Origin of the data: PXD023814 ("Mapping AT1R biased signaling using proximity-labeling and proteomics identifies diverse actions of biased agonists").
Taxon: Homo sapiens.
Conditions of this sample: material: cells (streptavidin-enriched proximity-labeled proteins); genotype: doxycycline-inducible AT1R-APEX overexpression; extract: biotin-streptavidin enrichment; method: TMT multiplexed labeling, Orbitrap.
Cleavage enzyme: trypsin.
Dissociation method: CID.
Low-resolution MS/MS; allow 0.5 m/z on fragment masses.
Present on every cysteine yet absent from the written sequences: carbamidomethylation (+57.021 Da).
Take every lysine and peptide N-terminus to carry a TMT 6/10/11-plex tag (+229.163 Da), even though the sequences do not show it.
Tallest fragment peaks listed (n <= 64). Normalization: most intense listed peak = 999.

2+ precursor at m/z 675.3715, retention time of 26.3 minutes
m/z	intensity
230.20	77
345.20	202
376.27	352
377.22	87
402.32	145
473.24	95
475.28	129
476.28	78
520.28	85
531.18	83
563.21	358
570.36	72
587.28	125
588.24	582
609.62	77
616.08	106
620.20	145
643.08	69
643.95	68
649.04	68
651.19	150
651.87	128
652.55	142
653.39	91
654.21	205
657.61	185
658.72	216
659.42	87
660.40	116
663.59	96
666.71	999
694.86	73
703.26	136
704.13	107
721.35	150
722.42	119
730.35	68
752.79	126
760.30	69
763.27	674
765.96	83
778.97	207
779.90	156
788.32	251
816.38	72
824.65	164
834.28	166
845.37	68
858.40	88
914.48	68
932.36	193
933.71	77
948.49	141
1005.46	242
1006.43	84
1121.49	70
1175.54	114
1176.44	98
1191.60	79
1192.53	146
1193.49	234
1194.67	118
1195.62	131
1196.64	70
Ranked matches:
* DFQTINLNR [high]
Explained intensity: 28%; Bonds covered: 7 of 8; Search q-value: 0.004; Neutral mass: 1348.728 Da; Stretches of unproven order: L7-N8
Marked peaks:
230.20	77	?
345.20	202	b1
376.27	352	?
377.22	87	?
402.32	145	y3
473.24	95	?
475.28	129	?
476.28	78	?
520.28	85	?
531.18	83	?
563.21	358	?
570.36	72	?
587.28	125	?
588.24	582	?
609.62	77	?
616.08	106	?
620.20	145	b3
643.08	69	?
643.95	68	?
649.04	68	?
651.19	150	?
651.87	128	?
652.55	142	?
653.39	91	?
654.21	205	?
657.61	185	?
658.72	216	?
659.42	87	?
660.40	116	?
663.59	96	?
666.71	999	p-H2O 2+
694.86	73	?
703.26	136	b4-H2O
704.13	107	?
721.35	150	b4
722.42	119	?
730.35	68	y6
752.79	126	?
760.30	69	?
763.27	674	?
765.96	83	?
778.97	207	?
779.90	156	?
788.32	251	?
816.38	72	b5-H2O
824.65	164	?
834.28	166	b5
845.37	68	?
858.40	88	y7
914.48	68	?
932.36	193	?
933.71	77	?
948.49	141	b6
1005.46	242	y8
1006.43	84	y8 iso1
1121.49	70	?
1175.54	114	b8
1176.44	98	b8 iso1
1191.60	79	?
1192.53	146	?
1193.49	234	?
1194.67	118	?
1195.62	131	?
1196.64	70	?